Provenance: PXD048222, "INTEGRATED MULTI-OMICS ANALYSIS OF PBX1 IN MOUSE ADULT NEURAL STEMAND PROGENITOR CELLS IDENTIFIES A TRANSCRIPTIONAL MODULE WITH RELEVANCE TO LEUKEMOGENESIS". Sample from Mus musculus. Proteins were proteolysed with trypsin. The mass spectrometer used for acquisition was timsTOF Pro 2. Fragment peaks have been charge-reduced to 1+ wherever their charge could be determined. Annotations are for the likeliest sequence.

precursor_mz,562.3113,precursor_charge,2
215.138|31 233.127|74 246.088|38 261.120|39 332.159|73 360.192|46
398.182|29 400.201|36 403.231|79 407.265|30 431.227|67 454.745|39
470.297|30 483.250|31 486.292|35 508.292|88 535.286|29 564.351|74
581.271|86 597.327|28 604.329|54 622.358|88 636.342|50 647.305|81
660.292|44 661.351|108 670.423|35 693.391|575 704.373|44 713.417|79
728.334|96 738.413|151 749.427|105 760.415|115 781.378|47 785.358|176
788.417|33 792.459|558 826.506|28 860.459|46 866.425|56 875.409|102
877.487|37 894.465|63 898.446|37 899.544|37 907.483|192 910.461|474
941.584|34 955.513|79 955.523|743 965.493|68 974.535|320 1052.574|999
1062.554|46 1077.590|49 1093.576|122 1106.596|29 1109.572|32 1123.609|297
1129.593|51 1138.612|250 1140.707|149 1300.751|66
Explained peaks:
b3: 332.159
internal PYV: 360.192
a4: 403.231
y3: 407.265
b4: 431.227
y5: 622.358
y6: 693.391
y7: 792.459
y8: 955.523
y9: 1052.574
p: 1123.609
Peptide call: APYVANTFLK
Estimated confidence: 0.99
Chemical formula: C54H82N12O14
Theoretical neutral mass: 1122.6073 Da
Mass error: +0.6 ppm
Bond coverage: 6 of 9
From protein: Helicase POLQ-like (Helq, Q2VPA6)
Protein positions: 647-656
Species: Mus musculus
Observed mass: 1122.608 Da
Stretches of unproven order: N6-T7, F8-K10